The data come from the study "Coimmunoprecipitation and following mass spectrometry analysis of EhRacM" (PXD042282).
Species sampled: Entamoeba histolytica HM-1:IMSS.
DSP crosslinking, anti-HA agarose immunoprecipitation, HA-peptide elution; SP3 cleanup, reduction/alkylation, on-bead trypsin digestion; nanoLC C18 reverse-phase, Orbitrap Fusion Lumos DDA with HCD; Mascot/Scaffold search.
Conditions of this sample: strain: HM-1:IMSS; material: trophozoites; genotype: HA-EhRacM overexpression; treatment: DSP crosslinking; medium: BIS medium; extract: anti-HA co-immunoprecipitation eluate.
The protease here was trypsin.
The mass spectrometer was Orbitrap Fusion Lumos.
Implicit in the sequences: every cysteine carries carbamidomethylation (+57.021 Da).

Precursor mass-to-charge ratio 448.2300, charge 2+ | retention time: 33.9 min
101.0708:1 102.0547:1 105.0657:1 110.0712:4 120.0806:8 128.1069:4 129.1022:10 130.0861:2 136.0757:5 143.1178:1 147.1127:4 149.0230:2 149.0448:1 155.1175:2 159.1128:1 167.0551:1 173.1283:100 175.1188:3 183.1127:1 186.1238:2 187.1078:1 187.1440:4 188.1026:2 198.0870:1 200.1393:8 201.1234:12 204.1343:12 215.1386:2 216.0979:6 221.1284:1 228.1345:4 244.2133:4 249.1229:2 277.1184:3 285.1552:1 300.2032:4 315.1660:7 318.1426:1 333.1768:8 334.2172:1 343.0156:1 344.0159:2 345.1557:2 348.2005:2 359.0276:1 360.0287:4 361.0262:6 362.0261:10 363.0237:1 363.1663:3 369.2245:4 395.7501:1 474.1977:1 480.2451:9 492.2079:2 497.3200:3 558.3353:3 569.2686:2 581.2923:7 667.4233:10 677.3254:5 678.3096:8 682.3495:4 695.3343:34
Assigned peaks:
102.0547: Imm-E
120.0806: Imm-F
129.1022: y1-H2O
130.0861: y1-NH3
147.1127: y1
173.1283: a2
183.1127: b2-H2O
186.1238: y2-H2O
187.1078: y2-NH3
188.1026: int. NT-CO
198.0870: int. NT-H2O
200.1393: int. IN-CO
201.1234: b2
204.1343: y2
216.0979: int. NT
221.1284: int. TF-CO
228.1345: int. IN
249.1229: int. TF
277.1184: int. FE
315.1660: b3
333.1768: y3
345.1557: int. NTF-H2O
363.1663: int. NTF
480.2451: y4
492.2079: int. NTFE
581.2923: y5
677.3254: y6-H2O
678.3096: y6-NH3
695.3343: y6
Match: SINTFEGK
Confidence in the match: 99%
PTMs: none | Intensity explained: 72% | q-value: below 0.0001